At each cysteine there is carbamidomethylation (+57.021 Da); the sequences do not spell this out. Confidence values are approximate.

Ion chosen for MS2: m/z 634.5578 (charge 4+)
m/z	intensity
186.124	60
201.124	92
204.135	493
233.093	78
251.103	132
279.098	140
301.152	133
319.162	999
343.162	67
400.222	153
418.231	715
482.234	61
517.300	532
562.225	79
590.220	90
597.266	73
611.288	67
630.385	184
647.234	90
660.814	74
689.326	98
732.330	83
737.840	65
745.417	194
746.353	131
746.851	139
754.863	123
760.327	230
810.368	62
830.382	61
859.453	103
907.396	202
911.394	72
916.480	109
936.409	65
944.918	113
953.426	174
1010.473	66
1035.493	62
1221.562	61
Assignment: YDSSHGIFKGEVGNQGNDLVVN(deam)GK
Assignment confidence: firm
Formula: C109H167N31O39 | Share of listed intensity explained: 90% | Cleavages seen: 18 of 23 | Observed mass: 2534.202 Da | Residues whose order the peaks leave open: Y1-D2, S3-H5, G10-E11, G23-K24
Fragment ions: 186.124 [y2-H2O+], 204.135 [y2+], 251.103 [a2+], 279.098 [b2+], 301.152 [y3-H2O+], 319.162 [y3+], 343.162 [int. NDL], 400.222 [y4-H2O+], 418.231 [y4+], 517.300 [y5+], 562.225 [a5+], 590.220 [b5+], 611.288 [b11++], 630.385 [y6+], 647.234 [b6+], 660.814 [b12++], 689.326 [b13++], 732.330 [a7+], 737.840 [b14-NH3++], 745.417 [y7+], 746.353 [b14++], 746.851 [b14++ M+1], 760.327 [b7+], 810.368 [b15++], 830.382 [b16-NH3++], 859.453 [y8+], 907.396 [b8+], 916.480 [y9+], 944.918 [b18-NH3++], 953.426 [b18++], 1035.493 [b9+], 1221.562 [b11+]

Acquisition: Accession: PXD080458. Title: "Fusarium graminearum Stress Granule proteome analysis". Organism(s): Fusarium graminearum. Experimental condition: extract: stress granule-enriched fraction. Proteolysis was carried out with trypsin. Mass spectrometer: Q Exactive.